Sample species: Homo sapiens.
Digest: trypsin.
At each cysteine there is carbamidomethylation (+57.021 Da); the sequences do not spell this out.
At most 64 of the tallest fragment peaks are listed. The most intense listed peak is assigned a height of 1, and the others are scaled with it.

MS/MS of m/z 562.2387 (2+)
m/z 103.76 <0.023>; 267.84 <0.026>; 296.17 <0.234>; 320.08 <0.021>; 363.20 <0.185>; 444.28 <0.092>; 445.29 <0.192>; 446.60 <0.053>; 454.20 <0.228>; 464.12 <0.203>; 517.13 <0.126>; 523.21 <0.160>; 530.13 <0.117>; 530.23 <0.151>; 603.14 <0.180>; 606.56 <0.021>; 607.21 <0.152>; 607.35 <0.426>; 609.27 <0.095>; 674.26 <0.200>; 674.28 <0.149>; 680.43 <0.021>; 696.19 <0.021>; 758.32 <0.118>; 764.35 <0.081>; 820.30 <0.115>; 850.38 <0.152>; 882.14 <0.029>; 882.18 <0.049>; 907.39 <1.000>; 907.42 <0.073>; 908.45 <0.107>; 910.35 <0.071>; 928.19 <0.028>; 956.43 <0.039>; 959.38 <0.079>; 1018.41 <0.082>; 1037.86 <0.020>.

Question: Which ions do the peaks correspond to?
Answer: y4 = 444.28 | y5 = 607.35 | y6 = 850.38 | y7 = 907.39 | y7++ = 454.20 | b4 = 517.13 | internal GY(ph)Y = 464.12

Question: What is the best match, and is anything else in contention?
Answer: SEGY(ph)YPISK
Chance of being right: 0.99